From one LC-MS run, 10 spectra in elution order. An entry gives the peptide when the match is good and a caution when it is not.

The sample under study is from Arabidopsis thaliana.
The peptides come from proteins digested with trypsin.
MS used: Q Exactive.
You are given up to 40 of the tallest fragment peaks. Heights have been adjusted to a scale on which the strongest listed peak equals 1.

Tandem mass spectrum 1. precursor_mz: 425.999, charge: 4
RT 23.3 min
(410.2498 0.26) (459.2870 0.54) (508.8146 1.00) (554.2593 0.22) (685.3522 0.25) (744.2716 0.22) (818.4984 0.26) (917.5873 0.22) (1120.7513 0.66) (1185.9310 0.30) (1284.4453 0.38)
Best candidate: KQEEGIVVNK(+57.02)FKPK
Assignment confidence: 20%
Not ruled out: KQEEGIVVNKFK(+57.02)PK (confidence 20%)
The fragments leave the site open.
Explained peaks (best match): 818.4984: y6, 459.2870: y7²⁺, 508.8146: y8²⁺, 685.3522: b6, 554.2593: b5-H2O

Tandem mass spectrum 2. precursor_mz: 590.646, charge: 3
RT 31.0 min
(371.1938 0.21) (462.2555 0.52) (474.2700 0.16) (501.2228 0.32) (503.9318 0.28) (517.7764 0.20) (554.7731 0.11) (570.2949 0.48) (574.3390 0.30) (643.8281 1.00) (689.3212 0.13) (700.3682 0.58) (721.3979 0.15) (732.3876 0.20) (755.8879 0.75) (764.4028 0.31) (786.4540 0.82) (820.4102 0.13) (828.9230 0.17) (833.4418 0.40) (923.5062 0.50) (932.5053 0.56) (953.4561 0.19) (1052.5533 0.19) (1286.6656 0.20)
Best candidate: LEQLFSEHGK(+27.99)VVEAR
Assignment confidence: 65%
Explained peaks: 474.2700: y4, 786.4540: y7, 923.5062: y8, 462.2555: y8²⁺, 1052.5533: y9, 570.2949: y10²⁺, 1286.6656: y11, 643.8281: y11²⁺, 700.3682: y12²⁺, 764.4028: y13²⁺, 828.9230: y14²⁺, 371.1938: b3, 517.7764: y9-H2O²⁺, 755.8879: y13-NH3²⁺, 820.4102: y14-NH3²⁺

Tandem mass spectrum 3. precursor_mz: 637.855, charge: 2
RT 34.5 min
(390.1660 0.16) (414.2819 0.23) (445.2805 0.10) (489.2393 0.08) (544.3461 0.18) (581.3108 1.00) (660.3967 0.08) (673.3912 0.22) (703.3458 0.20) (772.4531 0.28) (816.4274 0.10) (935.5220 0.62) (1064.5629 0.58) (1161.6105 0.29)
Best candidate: IPEYVEVLGQK
Assignment confidence: 99%
Matched intensity: 83%; Bond coverage: 7 of 10; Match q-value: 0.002; Stretches of unproven order: L8-K11
Explained peaks: 445.2805: y4, 544.3461: y5, 673.3912: y6, 772.4531: y7, 935.5220: y8, 1064.5629: y9, 1161.6105: y10, 581.3108: y10²⁺, 390.1660: internal-PEY

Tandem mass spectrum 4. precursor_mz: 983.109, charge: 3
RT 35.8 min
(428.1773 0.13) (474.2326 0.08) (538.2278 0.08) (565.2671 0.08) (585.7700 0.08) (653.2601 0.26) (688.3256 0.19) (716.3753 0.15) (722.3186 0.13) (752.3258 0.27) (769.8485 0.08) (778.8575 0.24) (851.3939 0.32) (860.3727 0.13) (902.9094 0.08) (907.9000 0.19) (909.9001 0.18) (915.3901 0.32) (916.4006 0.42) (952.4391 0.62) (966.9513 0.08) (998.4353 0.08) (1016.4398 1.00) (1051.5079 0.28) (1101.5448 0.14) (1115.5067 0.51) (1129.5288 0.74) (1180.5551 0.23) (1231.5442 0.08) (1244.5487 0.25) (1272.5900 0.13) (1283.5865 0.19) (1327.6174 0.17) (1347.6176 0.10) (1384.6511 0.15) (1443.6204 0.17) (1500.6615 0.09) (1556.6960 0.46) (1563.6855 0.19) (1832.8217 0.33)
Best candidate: LPDSFRPS(+27.99)SNPGTGDFEVTYVDDTM(+15.99)R
Assignment confidence: 20%
Not ruled out: LPDSFRPSS(+27.99)NPGTGDFEVTYVDDTM(+15.99)R (confidence 20%)
The fragments leave the site open.
Explained peaks (best match): 538.2278: y4, 653.2601: y5, 752.3258: y6, 915.3901: y7, 1016.4398: y8, 1115.5067: y9, 1244.5487: y10, 909.9001: y16²⁺, 716.3753: b6, 1129.5288: b10, 565.2671: b10²⁺, 1384.6511: b13, 1556.6960: b15, 778.8575: b15²⁺, 1832.8217: b17, 474.2326: y4-CH4SO, 688.3256: y6-CH4SO, 851.3939: y7-CH4SO, 952.4391: y8-CH4SO, 998.4353: y8-H2O, 1051.5079: y9-CH4SO, 1180.5551: y10-CH4SO, 1327.6174: y11-CH4SO, 769.8485: b15-H2O²⁺, 907.9000: b17-H2O²⁺, 428.1773: internal-PGTGD

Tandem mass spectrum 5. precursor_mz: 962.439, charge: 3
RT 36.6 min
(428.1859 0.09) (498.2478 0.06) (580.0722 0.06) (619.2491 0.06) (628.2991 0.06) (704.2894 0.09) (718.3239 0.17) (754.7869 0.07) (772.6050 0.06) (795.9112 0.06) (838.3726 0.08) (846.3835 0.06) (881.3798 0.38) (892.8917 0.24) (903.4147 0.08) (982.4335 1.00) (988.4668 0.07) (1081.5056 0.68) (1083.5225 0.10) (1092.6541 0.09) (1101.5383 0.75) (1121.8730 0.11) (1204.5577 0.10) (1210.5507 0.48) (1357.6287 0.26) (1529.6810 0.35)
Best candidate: LPDSFRPSSNPGTGDFEVTYVD(-18.01)DTMR
Assignment confidence: 20%
Not ruled out: LPDSFRPSSNPGTGDFEVTYVDD(-18.01)TMR (confidence 20%)
The fragments leave the site open.
Explained peaks (best match): 619.2491: y5, 718.3239: y6, 881.3798: y7, 982.4335: y8, 1081.5056: y9, 1210.5507: y10, 1357.6287: y11, 1529.6810: y13, 892.8917: y16²⁺, 1101.5383: b10, 628.2991: b12²⁺, 838.3726: b16²⁺, 1083.5225: b10-H2O

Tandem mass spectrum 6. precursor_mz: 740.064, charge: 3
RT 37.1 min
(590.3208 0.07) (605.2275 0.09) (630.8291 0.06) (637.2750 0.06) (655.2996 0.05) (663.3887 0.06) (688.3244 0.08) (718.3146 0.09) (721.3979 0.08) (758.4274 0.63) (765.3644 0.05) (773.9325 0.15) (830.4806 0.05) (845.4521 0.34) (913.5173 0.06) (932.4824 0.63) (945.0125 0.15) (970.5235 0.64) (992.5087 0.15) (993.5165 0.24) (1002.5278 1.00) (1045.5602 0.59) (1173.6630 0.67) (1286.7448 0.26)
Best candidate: TLDNDIM(+15.99)LIKLSSPATLNSR
Assignment confidence: 99%
Matched intensity: 87%; Bond coverage: 11 of 19; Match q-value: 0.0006; Protein's organism: Sus scrofa; Stretches of unproven order: T1-L2, N4-D5, M7-L8, P14-A15, T16-R20
Explained peaks: 590.3208: y5, 758.4274: y7, 845.4521: y8, 932.4824: y9, 1045.5602: y10, 1173.6630: y11, 1286.7448: y12, 773.9325: y14²⁺, 830.4806: y15²⁺, 945.0125: y17²⁺, 1002.5278: y18²⁺, 970.5235: y18-CH4SO²⁺, 993.5165: y18-H2O²⁺, 655.2996: b6-NH3

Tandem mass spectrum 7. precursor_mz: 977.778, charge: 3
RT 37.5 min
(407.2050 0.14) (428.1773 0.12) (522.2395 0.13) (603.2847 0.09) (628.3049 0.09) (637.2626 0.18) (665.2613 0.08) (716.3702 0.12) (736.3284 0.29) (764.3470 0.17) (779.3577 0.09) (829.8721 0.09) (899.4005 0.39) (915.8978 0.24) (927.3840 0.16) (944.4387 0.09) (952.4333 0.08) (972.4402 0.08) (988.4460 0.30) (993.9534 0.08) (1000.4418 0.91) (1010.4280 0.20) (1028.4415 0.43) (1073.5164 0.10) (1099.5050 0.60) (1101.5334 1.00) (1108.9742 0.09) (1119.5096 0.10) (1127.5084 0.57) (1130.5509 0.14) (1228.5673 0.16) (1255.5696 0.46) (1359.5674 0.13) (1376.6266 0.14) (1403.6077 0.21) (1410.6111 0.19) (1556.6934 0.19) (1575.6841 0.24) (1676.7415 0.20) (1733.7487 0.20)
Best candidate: LPDSFRPSSNPGTGDFEVT(+27.99)YVDDTMR
Assignment confidence: 60%
Not ruled out: LPDSFRPSSNPGT(+27.99)GDFEVTYVDDTMR (confidence 25%)
The fragments leave the site open.
Explained peaks (best match): 407.2050: y3, 522.2395: y4, 637.2626: y5, 736.3284: y6, 899.4005: y7, 1028.4415: y8, 1127.5084: y9, 1403.6077: y11, 1575.6841: y13, 1676.7415: y14, 1733.7487: y15, 915.8978: y16²⁺, 716.3702: b6, 1101.5334: b10, 628.3049: b12²⁺, 952.4333: b18²⁺, 1010.4280: y8-H2O, 829.8721: b16-NH3²⁺, 428.1773: internal-PGTGD

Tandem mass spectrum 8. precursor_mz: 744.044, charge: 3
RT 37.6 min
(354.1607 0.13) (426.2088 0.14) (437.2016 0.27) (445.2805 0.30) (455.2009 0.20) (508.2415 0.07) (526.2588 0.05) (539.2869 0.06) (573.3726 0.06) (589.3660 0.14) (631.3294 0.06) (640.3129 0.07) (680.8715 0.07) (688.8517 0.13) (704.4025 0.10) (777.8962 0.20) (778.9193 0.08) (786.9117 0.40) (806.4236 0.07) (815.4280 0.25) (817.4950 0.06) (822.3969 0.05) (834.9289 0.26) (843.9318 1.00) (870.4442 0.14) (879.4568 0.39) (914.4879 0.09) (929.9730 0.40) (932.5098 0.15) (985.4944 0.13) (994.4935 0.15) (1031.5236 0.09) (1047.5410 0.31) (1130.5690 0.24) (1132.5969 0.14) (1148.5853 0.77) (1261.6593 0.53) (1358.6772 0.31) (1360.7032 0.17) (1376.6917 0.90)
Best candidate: no reliable match

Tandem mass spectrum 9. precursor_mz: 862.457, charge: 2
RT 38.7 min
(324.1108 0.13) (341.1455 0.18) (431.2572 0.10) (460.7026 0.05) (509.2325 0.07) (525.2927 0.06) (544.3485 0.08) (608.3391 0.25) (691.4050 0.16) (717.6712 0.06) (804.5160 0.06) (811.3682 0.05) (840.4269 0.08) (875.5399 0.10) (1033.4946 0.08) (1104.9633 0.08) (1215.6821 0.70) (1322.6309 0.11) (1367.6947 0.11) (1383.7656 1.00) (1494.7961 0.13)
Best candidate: (+27.99)-NPTPAPNEALFLLNGK
Assignment confidence: 30%
Not ruled out: NPT(+27.99)PAPNEALFLLNGK (confidence 10%)
The fragments leave the site open.
Explained peaks (best match): 431.2572: y4, 544.3485: y5, 691.4050: y6, 875.5399: y8, 1215.6821: y11, 608.3391: y11²⁺, 1383.7656: y13, 341.1455: b3, 509.2325: b5, 1033.4946: b10

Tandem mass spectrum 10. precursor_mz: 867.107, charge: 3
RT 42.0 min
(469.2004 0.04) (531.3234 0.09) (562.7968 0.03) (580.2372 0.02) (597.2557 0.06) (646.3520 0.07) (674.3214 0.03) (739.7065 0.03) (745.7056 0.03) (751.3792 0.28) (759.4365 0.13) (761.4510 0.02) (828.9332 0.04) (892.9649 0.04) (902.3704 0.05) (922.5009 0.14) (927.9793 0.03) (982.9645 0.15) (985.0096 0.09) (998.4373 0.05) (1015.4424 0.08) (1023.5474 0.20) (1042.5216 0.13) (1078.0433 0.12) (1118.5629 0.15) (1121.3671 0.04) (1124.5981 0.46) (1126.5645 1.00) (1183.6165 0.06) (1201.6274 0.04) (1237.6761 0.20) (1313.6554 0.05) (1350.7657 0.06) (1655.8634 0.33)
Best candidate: FSLPADNAQSW(+31.99)LLTTYLDKDIR
Assignment confidence: 85%
Matched intensity: 77%; Bond coverage: 14 of 21; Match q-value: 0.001; Stretches of unproven order: F1-L3, A8-Q9, S10-W11, K19-R22
Explained peaks: 531.3234: y4, 646.3520: y5, 759.4365: y6, 922.5009: y7, 1023.5474: y8, 1124.5981: y9, 562.7968: y9²⁺, 1237.6761: y10, 1350.7657: y11, 1655.8634: y13, 927.9793: y15²⁺, 985.0096: y16²⁺, 1042.5216: y17²⁺, 1078.0433: y18²⁺, 1126.5645: y19²⁺, 751.3792: y19³⁺